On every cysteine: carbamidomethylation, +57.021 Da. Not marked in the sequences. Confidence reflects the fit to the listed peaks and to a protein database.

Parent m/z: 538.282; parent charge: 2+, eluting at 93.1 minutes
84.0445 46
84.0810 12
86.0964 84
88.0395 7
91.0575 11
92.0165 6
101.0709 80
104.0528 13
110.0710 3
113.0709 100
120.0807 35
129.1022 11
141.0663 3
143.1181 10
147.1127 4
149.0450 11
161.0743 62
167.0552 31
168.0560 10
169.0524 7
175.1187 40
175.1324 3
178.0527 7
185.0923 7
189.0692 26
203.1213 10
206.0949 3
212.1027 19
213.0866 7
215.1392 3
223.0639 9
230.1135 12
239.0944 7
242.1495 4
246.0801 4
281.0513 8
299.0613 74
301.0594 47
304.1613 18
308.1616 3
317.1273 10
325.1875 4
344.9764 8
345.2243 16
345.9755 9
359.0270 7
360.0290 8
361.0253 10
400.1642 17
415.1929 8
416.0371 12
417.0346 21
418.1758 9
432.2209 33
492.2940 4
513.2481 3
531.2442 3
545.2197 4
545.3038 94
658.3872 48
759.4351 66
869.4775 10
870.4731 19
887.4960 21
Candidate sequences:
1) GMQTIIQER 0.99
Elemental formula: C44H78N14O15S
Calculated mass: 1074.5492 Da
Bonds covered: 7 of 8
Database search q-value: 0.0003
Stretches of unproven order: G1-M2
Labelled peaks: 175.1187 y1; 304.1613 y2; 432.2209 y3; 545.3038 y4; 658.3872 y5; 759.4351 y6; 887.4960 y7; 189.0692 b2; 317.1273 b3; 418.1758 b4; 415.1929 y3-NH3; 869.4775 y7-H2O; 870.4731 y7-NH3; 400.1642 b4-H2O; 513.2481 b5-H2O; 161.0743 a2; 212.1027 int(QT-H2O); 215.1392 int(TI); 230.1135 int(QT); 242.1495 int(IQ); 84.0445 Imm-E-H2O; 86.0964 Imm-L/I; 101.0709 Imm-Q; 104.0528 Imm-M

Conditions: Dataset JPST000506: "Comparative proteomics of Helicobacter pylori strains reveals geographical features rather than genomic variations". Recorded for this sample: organism: Helicobacter pylori. The sample was digested using trypsin.